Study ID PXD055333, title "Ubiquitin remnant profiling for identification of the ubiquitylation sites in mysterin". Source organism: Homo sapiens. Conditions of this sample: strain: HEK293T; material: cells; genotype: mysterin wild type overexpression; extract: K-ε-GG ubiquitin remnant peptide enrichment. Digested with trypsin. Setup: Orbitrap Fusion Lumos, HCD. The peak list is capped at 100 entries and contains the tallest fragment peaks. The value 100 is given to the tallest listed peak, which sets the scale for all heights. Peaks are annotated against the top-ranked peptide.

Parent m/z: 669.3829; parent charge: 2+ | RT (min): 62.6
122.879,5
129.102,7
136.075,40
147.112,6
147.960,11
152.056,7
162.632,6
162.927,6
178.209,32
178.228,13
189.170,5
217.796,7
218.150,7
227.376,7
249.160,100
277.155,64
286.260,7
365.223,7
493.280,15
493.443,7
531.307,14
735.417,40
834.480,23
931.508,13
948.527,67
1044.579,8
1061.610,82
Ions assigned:
147.112	y1 +K
218.150	y2 +A
365.223	y3 +F
493.280	y4 +Q
735.417	y5 +K[GG]
834.480	y6 +V
948.527	y7 +N
1061.610	y8 +I
531.307	y8++
277.155	b2 +YI
129.102	y1-H2O
931.508	y7-NH3
1044.579	y8-NH3
249.160	a2
136.075	imm(Y)
Proposed peptides: {"YIINVK[GG]QFAK": "almost certain, 99%"}
Modifications: a diglycine remnant of ubiquitin on K6; Calculated monoisotopic mass: 1336.7503 Da; Intensity explained: 81%; Observed mass: 1336.751 Da